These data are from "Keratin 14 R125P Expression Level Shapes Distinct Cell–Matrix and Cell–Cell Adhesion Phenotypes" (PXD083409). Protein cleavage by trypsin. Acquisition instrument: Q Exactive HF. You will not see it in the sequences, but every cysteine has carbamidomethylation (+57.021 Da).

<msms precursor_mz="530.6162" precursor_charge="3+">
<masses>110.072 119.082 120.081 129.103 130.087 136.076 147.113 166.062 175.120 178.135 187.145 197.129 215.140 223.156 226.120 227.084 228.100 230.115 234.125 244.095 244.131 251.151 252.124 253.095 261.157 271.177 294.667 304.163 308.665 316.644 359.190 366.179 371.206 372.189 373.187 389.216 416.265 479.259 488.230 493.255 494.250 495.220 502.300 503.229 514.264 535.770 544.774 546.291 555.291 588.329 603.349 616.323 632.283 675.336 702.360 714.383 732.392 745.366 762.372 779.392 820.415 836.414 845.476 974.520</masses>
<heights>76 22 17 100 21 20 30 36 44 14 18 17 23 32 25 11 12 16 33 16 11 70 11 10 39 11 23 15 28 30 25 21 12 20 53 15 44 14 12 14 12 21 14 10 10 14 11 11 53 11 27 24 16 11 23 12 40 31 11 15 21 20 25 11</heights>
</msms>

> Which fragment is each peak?
immonium H (110.072); y1-H2O (129.103); y1-NH3 (130.087); y1 (147.113); TL-CO internal (187.145); TL-H2O internal (197.129); TL internal (215.140); a2 (223.156); y2-NH3 (244.131); b2 (251.151); DH internal (253.095); y2 (261.157); b5++ (308.665); HID internal (366.179); y3-H2O (371.206); y3-NH3 (372.189); b6++ (373.187); y3 (389.216); b4 (479.259); b8++ (494.250); IDHE internal (495.220); y4 (502.300); b9-H2O++ (535.770); b9++ (544.774); a5 (588.329); y5 (603.349); b5 (616.323); y6-H2O (714.383); y6 (732.392); b6 (745.366); y7 (845.476); y8 (974.520)

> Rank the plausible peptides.
LHIDHEIETLQNK [99%]

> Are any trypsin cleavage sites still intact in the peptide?
None were missed.